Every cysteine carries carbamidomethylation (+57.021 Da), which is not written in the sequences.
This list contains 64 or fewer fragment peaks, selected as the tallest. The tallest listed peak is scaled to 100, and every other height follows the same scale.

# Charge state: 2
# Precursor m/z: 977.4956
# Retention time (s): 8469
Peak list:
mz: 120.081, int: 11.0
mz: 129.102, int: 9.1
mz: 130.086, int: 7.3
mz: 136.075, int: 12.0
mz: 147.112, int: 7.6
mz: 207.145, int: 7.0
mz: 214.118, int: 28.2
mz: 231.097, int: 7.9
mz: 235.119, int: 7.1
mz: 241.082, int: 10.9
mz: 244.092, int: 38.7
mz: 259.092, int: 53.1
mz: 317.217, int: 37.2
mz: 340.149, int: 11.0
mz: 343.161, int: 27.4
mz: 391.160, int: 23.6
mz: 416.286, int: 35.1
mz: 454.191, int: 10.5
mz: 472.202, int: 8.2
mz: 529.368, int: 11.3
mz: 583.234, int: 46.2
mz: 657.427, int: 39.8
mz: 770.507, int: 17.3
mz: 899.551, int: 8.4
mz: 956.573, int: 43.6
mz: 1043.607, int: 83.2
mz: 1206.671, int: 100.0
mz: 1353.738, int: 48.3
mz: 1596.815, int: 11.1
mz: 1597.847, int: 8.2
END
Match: EEVNEFYSGEIGAIVGLK, 99%
Calculated monoisotopic mass: 1952.9731 Da | Error: +1.8 ppm | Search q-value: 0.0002 | Protein: Elongation factor G (fusA, B9L7K0) | Position in protein: 365-382 | Observed mass: 1952.977 Da | Order not shown by the fragments: G12-A13, G16-L17
Labelled peaks: 120.081 -> imm(F); 129.102 -> y(1)-18; 130.086 -> y(1)-17; 136.075 -> imm(Y); 147.112 -> y(1); 214.118 -> int. VN; 231.097 -> a(2); 241.082 -> b(2)-18; 244.092 -> int. NE; 259.092 -> b(2); 317.217 -> y(3); 340.149 -> b(3)-18; 343.161 -> int. EVN; 391.160 -> int. NEF; 416.286 -> y(4); 454.191 -> b(4)-18; 472.202 -> b(4); 529.368 -> y(5); 583.234 -> b(5)-18; 657.427 -> y(7); 770.507 -> y(8); 899.551 -> y(9); 956.573 -> y(10); 1043.607 -> y(11); 1206.671 -> y(12); 1353.738 -> y(13); 1596.815 -> y(15)

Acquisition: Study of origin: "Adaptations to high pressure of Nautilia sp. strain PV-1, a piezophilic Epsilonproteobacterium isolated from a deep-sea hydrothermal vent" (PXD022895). The sample was prepared from Nautilia sp. PV-1. For digestion, trypsin was used. Mass spectrometer used: Q Exactive HF.